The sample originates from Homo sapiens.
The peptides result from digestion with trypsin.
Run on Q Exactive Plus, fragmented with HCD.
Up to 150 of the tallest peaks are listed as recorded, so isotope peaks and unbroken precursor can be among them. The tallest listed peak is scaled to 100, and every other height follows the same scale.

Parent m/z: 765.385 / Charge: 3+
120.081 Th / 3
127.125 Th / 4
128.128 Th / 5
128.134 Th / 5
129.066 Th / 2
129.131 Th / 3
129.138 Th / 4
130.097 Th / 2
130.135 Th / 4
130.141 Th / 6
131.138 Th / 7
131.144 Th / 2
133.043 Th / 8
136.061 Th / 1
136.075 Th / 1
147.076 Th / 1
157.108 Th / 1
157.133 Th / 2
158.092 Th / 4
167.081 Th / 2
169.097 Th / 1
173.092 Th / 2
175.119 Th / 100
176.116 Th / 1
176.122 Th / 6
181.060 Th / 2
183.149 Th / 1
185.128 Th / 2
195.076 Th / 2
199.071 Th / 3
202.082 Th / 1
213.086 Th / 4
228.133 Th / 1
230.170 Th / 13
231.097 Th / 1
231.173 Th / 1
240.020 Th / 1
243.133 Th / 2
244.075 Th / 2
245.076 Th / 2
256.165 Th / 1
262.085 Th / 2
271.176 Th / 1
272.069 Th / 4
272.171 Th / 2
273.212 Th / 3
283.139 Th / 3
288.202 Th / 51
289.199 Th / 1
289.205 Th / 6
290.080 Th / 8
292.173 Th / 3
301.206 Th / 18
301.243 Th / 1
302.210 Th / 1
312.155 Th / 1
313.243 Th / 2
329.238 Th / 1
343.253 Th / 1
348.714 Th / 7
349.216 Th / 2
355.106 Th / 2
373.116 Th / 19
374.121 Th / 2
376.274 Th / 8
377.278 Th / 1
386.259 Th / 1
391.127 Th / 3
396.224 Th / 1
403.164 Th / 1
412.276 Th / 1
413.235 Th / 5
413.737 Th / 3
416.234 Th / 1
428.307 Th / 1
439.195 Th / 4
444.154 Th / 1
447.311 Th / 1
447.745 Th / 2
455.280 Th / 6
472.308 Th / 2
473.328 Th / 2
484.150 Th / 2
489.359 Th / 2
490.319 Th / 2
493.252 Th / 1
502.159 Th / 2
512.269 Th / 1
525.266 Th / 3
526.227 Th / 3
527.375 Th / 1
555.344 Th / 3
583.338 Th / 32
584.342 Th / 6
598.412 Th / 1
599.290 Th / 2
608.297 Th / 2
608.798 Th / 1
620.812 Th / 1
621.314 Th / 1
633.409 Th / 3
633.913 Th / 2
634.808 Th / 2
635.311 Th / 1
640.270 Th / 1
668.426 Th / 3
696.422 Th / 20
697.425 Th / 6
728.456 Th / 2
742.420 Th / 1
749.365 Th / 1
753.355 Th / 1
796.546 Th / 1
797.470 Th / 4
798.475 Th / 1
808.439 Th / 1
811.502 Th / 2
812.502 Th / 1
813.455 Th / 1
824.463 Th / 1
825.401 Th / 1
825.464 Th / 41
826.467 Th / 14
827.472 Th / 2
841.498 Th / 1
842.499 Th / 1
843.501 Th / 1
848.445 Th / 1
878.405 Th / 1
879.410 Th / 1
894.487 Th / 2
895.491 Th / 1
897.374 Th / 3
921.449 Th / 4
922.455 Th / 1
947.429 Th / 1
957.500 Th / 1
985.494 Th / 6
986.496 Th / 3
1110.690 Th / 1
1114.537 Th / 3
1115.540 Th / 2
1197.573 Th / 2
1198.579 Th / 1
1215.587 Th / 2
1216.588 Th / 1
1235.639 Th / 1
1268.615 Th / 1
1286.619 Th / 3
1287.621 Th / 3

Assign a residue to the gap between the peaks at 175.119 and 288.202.
Gap 113.083: leucine or isoleucine (L/I), residue mass 113.084.

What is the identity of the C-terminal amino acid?
Arginine, symbol R.

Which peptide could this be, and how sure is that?
[TMT6plex]-APGQLEC[Carbamidomethyl]ETAIAALNSC[Trioxidation]LR - 0.90

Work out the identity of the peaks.
175.119 y1, 288.202 y2, 439.195 y3, 526.227 y4, 640.270 y5, 753.355 y6, 301.206 b1, 455.280 b3, 583.338 b4, 696.422 b5, 825.464 b6, 985.494 b7, 1114.537 b8, 1215.587 b9, 1286.619 b10, 157.108 y1-18, 158.092 y1-17, 271.176 y2-17, 878.405 y8-17, 808.439 b6-17, 1197.573 b9-18, 1268.615 b10-18, 273.212 a1, 555.344 a4, 668.426 a5, 797.470 a6, 957.500 a7, 157.133 internal-AI-28, 173.092 internal-TA, 185.128 internal-AI, 202.082 internal-NS, 213.086 internal-ET-18, 228.133 internal-LN, 231.097 internal-ET, 243.133 internal-LE, 256.165 internal-AIA, 262.085 internal-EC[Carbamidomethyl]-28, 272.069 internal-EC[Carbamidomethyl]-18, 283.139 internal-PGQ, 290.080 internal-EC[Carbamidomethyl], 373.116 internal-C[Carbamidomethyl]ET-18, 391.127 internal-C[Carbamidomethyl]ET, 396.224 internal-PGQL, 403.164 internal-LEC[Carbamidomethyl], 525.266 internal-PGQLE, 133.043 immonium C(cam), 230.170 intact tag, 127.125 reporter, 128.128 reporter, 128.134 reporter, 129.131 reporter, 129.138 reporter, 130.135 reporter, 130.141 reporter, 131.138 reporter, 131.144 reporter, 176.122 y1 isotope, 231.173 intact tag isotope, 289.205 y2 isotope, 302.210 b1 isotope, 374.121 internal-C[Carbamidomethyl]ET-18 isotope, 584.342 b4 isotope, 697.425 b5 isotope, 798.475 a6 isotope, 826.467 b6 isotope, 827.472 b6 2nd isotope, 879.410 y8-17 isotope, 986.496 b7 isotope, 1115.540 b8 isotope, 1198.579 b9-18 isotope, 1216.588 b9 isotope, 1287.621 b10 isotope